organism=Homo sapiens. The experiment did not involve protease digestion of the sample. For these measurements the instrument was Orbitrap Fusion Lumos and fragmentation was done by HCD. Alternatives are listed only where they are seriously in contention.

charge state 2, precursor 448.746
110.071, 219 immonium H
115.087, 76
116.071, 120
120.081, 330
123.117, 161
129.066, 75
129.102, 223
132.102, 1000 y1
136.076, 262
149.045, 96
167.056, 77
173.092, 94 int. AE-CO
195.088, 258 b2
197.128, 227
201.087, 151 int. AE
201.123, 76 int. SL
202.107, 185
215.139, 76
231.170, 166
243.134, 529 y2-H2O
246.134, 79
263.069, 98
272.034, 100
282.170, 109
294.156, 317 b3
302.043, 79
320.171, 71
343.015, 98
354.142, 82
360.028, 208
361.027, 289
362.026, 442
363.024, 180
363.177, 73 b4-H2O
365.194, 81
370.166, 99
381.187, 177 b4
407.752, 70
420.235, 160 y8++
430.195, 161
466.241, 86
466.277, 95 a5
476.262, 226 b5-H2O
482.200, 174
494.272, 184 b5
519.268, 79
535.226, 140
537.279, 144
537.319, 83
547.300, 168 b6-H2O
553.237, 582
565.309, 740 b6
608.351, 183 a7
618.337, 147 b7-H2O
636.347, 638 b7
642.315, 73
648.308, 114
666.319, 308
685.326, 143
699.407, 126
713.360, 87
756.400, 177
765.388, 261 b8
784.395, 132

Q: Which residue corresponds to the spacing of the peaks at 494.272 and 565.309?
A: Here the gap is 71.037, a match for alanine (A) with its residue mass of 71.037.

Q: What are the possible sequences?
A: GHVSLAAEL
Confidence: almost certain

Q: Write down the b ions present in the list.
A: b2, b3, b4, b5, b6, b7 and b8.

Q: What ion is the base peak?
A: The signal at m/z 132.102 is annotated y1: the last residue (L), charge 1+.

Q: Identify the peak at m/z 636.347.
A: m/z 636.347 = b7; the first 7 residues (GHVSLAA), charge 1+.